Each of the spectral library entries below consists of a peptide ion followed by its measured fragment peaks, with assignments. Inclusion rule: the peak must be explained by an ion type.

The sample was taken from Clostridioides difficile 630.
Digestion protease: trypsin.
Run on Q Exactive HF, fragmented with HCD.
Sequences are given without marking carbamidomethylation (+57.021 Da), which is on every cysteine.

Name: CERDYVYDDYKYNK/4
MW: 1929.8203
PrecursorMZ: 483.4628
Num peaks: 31
129.102 36 y1-H2O
130.087 6 y1-NH3
133.043 3 a1
136.076 100 imm(Y)
147.113 8 y1
231.060 2 int DD
251.103 1 int DY-CO
261.155 5 y2
279.097 5 int DY
281.108 5 b4 2+
292.166 3 int YK
358.192 10 y5 2+
394.124 6 int YDD
415.706 4 y6 2+
424.220 11 y3
473.219 8 y7 2+
544.183 10 b4-NH3
552.318 6 y4
554.751 5 y8 2+
561.208 18 b4
564.238 1 int ERDY
696.281 10 a5
707.253 6 b5-NH3
715.383 7 y5
724.273 24 b5
795.345 9 a6
806.307 3 b6-NH3
823.342 11 b6
830.402 5 y6
928.393 3 y7-NH3
945.428 9 y7
Confidence in the match: 0.99

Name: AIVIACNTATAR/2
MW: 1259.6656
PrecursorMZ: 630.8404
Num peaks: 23
133.043 2 imm(C(cam))
157.134 57 a2
158.092 2 y1-NH3
173.092 2 int TA
175.119 31 y1
185.129 71 b2
185.165 26 int IV-CO
213.161 11 int IV
232.076 2 int AC
246.156 3 y2
284.197 47 b3
347.204 7 y3
397.188 2 y7 2+
397.281 3 b4
418.241 7 y4
501.274 2 y5-H2O
519.289 6 y5
633.334 12 y6
776.342 3 y7-NH3
793.362 40 y7
864.400 100 y8
977.482 55 y9
1076.558 25 y10
Confidence in the match: 0.99

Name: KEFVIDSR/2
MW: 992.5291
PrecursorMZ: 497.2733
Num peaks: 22
101.108 2 a1
102.055 4 imm(E)
120.081 13 imm(F)
158.092 3 y1-NH3
175.071 4 int DS-CO
175.119 13 y1
203.067 3 int DS
240.134 23 b2-H2O
241.118 11 b2-NH3
258.145 10 b2
262.151 100 y2
277.117 3 int EF
360.150 2 y3-NH3
377.181 3 y3
387.201 3 b3-H2O
490.263 13 y4
589.331 16 y5
719.375 2 y6-NH3
732.393 5 b6
736.400 68 y6
847.428 5 y7-H2O
865.441 47 y7
Confidence in the match: 0.99

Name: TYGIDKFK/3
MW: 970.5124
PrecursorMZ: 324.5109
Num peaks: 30
120.081 7 imm(F)
129.103 36 y1-H2O
130.087 11 y1-NH3
136.076 100 imm(Y)
143.118 58 int GI-CO
147.113 12 y1
171.113 5 int GI
193.098 9 int YG-CO
203.128 1 y3-NH3 2+
221.092 6 int YG
237.124 49 a2
244.129 17 int DK
265.118 3 b2
276.171 7 y2-H2O
286.139 2 int GID
294.146 1 a3
294.182 25 y2
322.140 1 b3
354.209 9 y6 2+
391.198 11 int DKF
404.265 1 y3-H2O
414.234 3 int GIDK
422.277 12 y3
435.738 4 y7 2+
504.283 2 int IDKF
519.294 4 y4-H2O
537.304 36 y4
650.389 6 y5
689.396 1 y6-H2O
707.409 23 y6
Confidence in the match: 0.99

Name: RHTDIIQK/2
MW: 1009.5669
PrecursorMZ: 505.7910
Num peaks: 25
101.072 17 imm(Q)
110.072 10 imm(H)
112.087 3 imm(R-NH3)
129.102 55 y1-H2O
130.086 28 y1-NH3
147.113 32 y1
242.150 6 int IQ
255.624 18 b4 2+
257.161 32 y2-H2O
258.145 49 y2-NH3
275.171 14 y2
277.141 3 b2-NH3
312.167 11 b5 2+
388.254 6 y3
493.215 9 b4-NH3
497.275 7 precursor-NH3 2+
501.342 7 y4
510.242 92 b4
606.301 3 b5-NH3
623.327 100 b5
708.417 39 a6
736.411 74 b6
836.473 13 a7
847.440 2 b7-NH3
864.470 27 b7
Confidence in the match: 0.99